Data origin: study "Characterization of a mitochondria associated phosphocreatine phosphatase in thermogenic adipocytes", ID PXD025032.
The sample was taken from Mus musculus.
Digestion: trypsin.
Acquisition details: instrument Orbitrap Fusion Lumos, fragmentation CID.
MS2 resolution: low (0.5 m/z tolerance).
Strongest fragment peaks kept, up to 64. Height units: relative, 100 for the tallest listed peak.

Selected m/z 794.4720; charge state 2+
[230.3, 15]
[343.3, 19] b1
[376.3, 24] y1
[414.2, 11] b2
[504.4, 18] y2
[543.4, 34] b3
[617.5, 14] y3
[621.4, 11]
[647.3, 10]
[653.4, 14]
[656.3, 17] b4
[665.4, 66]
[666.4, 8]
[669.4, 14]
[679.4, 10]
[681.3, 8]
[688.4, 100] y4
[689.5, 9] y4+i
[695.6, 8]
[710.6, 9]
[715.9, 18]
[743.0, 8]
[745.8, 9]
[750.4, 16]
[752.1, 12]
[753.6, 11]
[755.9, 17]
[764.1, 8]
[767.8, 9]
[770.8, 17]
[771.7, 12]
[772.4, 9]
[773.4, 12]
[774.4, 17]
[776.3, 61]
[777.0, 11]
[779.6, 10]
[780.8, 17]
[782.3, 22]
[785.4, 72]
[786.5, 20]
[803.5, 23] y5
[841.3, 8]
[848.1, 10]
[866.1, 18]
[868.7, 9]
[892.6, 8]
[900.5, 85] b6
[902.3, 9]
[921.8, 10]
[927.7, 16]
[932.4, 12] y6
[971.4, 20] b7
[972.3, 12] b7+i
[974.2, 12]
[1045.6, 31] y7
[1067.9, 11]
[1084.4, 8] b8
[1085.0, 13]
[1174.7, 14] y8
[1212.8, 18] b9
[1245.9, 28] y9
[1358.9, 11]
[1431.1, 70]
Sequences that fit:
  [TMT6plex]-LAELEDALQK[TMT6plex], near certain, 99%
Matched intensity: 39%
Backbone bonds with an ion: 9 of 9
Order not shown by the fragments: none